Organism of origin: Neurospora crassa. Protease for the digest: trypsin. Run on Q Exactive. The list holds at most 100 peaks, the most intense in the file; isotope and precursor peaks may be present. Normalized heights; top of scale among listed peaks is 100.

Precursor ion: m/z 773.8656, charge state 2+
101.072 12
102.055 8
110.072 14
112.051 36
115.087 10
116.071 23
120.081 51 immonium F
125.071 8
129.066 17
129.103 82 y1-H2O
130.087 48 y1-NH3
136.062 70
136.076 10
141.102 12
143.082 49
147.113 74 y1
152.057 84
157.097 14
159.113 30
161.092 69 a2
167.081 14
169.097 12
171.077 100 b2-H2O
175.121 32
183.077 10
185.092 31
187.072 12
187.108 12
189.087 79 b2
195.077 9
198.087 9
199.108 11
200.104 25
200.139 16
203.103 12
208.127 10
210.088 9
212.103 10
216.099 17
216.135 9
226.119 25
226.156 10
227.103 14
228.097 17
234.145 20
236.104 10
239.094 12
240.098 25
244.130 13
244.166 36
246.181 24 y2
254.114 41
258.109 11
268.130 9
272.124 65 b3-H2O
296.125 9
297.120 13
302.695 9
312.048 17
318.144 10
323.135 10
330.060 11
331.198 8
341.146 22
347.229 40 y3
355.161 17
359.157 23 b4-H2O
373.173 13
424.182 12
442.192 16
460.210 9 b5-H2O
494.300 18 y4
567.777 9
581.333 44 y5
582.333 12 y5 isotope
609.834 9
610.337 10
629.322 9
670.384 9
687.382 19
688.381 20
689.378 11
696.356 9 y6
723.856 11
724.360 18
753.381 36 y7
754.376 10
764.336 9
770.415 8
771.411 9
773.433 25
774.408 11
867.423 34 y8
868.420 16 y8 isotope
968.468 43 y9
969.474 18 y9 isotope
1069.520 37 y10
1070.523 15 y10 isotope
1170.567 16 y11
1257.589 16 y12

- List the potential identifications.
  TSTSTTTNGDSFTVK
Assignment confidence: 99%
Runners-up: n/a

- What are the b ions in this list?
  b2.

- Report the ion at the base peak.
  m/z 171.077 is labelled b2-H2O, which refers to the first 2 residues (TS), charge 1+ after loss of water.

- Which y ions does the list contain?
  y1, y2, y3, y4, y5, y6, y7, y8, y9, y10, y11 and y12.

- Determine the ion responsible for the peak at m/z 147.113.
  m/z 147.113 is identified as y1, representing the last residue (K), charge 1+.